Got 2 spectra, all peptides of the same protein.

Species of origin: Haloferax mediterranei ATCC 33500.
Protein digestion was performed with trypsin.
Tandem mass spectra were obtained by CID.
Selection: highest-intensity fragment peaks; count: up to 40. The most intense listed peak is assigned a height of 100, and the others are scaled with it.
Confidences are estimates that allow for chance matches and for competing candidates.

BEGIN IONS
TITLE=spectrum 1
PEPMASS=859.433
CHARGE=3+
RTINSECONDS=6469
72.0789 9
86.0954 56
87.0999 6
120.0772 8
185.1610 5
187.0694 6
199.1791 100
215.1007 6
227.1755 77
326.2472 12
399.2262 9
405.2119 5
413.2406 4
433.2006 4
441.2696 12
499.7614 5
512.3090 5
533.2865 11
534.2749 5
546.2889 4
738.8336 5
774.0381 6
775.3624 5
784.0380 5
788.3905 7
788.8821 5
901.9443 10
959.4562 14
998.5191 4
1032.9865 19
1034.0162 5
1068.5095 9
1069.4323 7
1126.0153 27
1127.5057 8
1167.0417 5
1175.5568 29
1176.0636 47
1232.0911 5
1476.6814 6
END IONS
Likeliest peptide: IIVDAFDNLVDAYETHNLPNFR
Conf.: secure
Assignments: imm(V) 72.0789, imm(L/I) 86.0954, imm(L/I) isotope 87.0999, internal DA 187.0694, a2 199.1791, internal VD 215.1007, b2 227.1755, b3 326.2472, internal IVDA 399.2262, b4 441.2696, y8++ 499.7614, b5 512.3090, y4 533.2865, y12++ 738.8336, y20+++ 784.0380, y13++ 788.3905, y15++ 901.9443, y16++ 959.4562, y8 998.5191, y17++ 1032.9865, y18++ 1068.5095, y19++ 1126.0153, y20-NH3++ 1167.0417, y20++ 1175.5568, y20++ isotope 1176.0636, y21++ 1232.0911, y12 1476.6814

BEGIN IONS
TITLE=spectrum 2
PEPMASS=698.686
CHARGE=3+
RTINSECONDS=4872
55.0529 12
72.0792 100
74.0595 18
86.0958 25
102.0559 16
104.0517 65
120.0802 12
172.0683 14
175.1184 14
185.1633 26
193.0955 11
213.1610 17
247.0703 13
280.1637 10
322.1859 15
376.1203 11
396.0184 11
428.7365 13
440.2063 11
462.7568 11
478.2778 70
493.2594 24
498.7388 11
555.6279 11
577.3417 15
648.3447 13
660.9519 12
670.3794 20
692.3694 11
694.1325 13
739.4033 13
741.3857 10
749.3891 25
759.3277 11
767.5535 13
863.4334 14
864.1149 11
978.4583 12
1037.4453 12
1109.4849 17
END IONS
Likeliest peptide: VLETNLSVEMDNGDVGVFR
Conf.: probable
Assignments: imm(V) 72.0792, imm(T) 74.0595, imm(L/I) 86.0958, imm(E) 102.0559, imm(M) 104.0517, imm(F) 120.0802, y1 175.1184, a2 185.1633, b2 213.1610, y2 322.1859, y4 478.2778, y5 577.3417, b6 670.3794, y6 692.3694, b7-H2O 739.4033, y7 749.3891, y8 863.4334, y9 978.4583, y10 1109.4849

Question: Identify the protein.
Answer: Glutamate dehydrogenase (gdhA1, I3R4R5).

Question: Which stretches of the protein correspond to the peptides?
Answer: VLETNLSVEMDNGDVGVFR (38-56), IIVDAFDNLVDAYETHNLPNFR (374-395).

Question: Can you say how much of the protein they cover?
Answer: 41 of 417 residues; coverage 10%.